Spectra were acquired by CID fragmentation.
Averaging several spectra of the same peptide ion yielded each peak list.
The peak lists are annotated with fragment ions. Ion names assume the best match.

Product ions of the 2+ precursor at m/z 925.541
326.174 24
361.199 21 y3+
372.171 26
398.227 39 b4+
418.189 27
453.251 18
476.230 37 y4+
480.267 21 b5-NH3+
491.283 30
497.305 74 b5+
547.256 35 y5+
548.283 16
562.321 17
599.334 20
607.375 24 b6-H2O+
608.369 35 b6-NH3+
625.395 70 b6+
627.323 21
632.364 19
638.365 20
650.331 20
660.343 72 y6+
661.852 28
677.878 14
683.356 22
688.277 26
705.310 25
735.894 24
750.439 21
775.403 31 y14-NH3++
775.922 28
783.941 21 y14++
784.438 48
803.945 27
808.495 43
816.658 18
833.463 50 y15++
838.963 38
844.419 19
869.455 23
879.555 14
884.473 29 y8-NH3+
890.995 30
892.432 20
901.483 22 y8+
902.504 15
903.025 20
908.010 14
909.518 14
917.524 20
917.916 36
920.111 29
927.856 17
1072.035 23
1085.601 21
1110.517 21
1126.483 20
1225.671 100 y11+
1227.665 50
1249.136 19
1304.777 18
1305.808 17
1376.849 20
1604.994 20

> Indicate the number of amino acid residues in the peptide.
17 amino acid residues.

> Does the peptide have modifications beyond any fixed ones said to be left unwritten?
No.

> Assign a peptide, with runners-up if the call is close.
ALVNVKPNLQIIADDVK, 0.99

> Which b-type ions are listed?
b4, b5 and b6.

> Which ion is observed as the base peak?
The ion observed at m/z 1225.671 is y11+. It represents the last 11 residues (PNLQIIADDVK), charge 1+.